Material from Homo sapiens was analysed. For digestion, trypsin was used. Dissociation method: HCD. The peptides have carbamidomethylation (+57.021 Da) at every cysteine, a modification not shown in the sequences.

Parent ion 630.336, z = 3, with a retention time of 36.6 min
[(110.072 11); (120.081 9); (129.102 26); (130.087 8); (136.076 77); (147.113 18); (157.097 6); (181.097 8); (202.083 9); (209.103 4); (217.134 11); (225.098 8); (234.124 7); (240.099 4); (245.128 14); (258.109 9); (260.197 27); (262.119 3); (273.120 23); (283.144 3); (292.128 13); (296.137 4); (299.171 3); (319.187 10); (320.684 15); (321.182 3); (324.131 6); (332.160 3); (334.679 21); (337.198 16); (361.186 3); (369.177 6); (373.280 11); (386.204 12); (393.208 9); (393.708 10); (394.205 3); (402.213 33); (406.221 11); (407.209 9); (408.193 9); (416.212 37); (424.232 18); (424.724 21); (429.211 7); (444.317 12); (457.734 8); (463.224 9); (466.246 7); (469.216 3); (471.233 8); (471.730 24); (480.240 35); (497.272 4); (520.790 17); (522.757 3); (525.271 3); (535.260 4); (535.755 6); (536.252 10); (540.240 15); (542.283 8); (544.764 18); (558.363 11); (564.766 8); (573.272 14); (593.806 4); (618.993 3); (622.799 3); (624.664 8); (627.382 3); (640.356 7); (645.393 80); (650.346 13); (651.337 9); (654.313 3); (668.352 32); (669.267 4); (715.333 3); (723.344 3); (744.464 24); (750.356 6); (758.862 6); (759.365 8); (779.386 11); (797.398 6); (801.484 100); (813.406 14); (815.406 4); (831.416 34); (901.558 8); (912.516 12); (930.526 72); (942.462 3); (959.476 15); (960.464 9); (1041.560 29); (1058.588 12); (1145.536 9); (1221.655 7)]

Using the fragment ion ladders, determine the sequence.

The precursor at m/z 630.336 with charge 3+ has a neutral mass of 1887.986 Da.

y series (read from the C-terminus; start 19.018, water plus a proton):
y1 147.113: +128.095 = K
y2 260.197: +113.084 = L/I
y3 373.280: +113.083 = L/I
y4 444.317: +71.037 = A
y5 558.363: +114.046 = N
y6 645.393: +87.030 = S
y7 744.464: +99.071 = V
y8 801.484: +57.020 = G
y9 930.526: +129.042 = E
y10 1058.588: +128.062 = Q
y11 1221.655: +163.067 = Y
Delta mass, final y ion to intact peptide (MH+): 667.34 = an open gap

b fragments, read from the N-terminus, starting with one proton (1.007):
b? 337.198: +336.191 = an open gap
b? 424.232: +87.034 = S
b? 668.352: +244.120 = a gap that may be F + P, or L/I + M (this step gives no order)
b? 831.416: +163.064 = Y
b? 959.476: +128.060 = Q
b? 1145.536: +186.060 = a gap that may be W, or A + D, or E + G (this step gives no order)

The steps fix [336.191]S[244.120]YQEGVSNALLK, where a mass stands for residues that they leave open. Mass does not tell L from I, so L stands for either.

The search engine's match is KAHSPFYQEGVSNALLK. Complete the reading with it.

KAH accounts for the 336.191 gap (calc. 336.191).
PF accounts for the 244.120 gap (calc. 244.121).
Calculated mass 1887.984 Da; observed 1887.986 Da.

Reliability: 99%
Peaks accounted for:
immonium H 110.072
immonium F 120.081
y1-H2O 129.102
y1-NH3 130.087
immonium Y 136.076
y1 147.113
int. GV 157.097
int. SN 202.083
int. AH 209.103
int. PF-CO 217.134
int. HS 225.098
int. QE-H2O 240.099
int. PF 245.128
int. QE 258.109
y2 260.197
int. SNA 273.120
int. YQ 292.128
int. AHS 296.137
int. NAL 299.171
b3-H2O 319.187
int. SPF 332.160
b6^2 334.679
b3 337.198
y3 373.280
int. SNAL 386.204
b4-H2O 406.221
b4-NH3 407.209
int. PFY 408.193
b7^2 416.212
b4 424.232
y4 444.317
int. HSPF 469.216
b8-H2O^2 471.233
b8-NH3^2 471.730
b8^2 480.240
y10-H2O^2 520.790
b9-H2O^2 535.755
b9-NH3^2 536.252
b9^2 544.764
y5 558.363
b10-NH3^2 564.766
b10^2 573.272
b11^2 622.799
precursor-NH3^3 624.664
y6-H2O 627.382
a6 640.356
y6 645.393
b6-H2O 650.346
b6 668.352
b13^2 723.344
y7 744.464
b14-NH3^2 750.356
b14^2 758.862
b14^2 13C 759.365
y8 801.484
b7-H2O 813.406
b15^2 815.406
b7 831.416
y9-H2O 912.516
y9 930.526
b8 959.476
y10-NH3 1041.560
y10 1058.588
b10 1145.536
y11 1221.655